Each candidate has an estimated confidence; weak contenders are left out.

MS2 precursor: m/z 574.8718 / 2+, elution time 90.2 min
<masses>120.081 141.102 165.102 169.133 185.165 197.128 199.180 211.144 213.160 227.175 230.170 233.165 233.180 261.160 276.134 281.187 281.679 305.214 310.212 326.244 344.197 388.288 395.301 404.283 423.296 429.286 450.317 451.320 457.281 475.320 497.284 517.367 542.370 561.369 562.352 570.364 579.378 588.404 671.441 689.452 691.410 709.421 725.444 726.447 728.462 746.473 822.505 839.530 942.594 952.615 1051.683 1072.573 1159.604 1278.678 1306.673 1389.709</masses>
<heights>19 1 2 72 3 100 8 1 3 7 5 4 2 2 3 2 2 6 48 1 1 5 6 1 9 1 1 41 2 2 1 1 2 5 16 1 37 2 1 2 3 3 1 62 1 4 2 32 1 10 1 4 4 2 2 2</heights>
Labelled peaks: 310.21 -> b3; 451.32 -> y1; 579.38 -> y2; 839.53 -> y4; 120.08 -> imm F; 562.35 -> y2-NH3; 305.21 -> tag ion; 561.37 -> y2-H2O; 213.16 -> b2; 185.17 -> a2; 457.28 -> b4; 822.51 -> y4-NH3; 542.37 -> a5; 344.20 -> VPF internal; 570.36 -> b5; 429.29 -> a4
Best hit: LVPFIQK[TMTpro]
Confidence: about even, 45%
Alternatives: LVPFLQK[TMTpro] (about even, 45%)
I/L variants: identical fragment masses.

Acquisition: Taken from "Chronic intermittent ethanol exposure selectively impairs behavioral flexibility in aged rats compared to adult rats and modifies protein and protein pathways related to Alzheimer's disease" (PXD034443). Sample source (organism): Rattus norvegicus. Experimental condition: material: hippocampus; time: young adult (8 weeks old at start); tmt mix: ethanol gavage and water gavage rats; fraction: 13. Protease used: trypsin. Run on Q Exactive HF.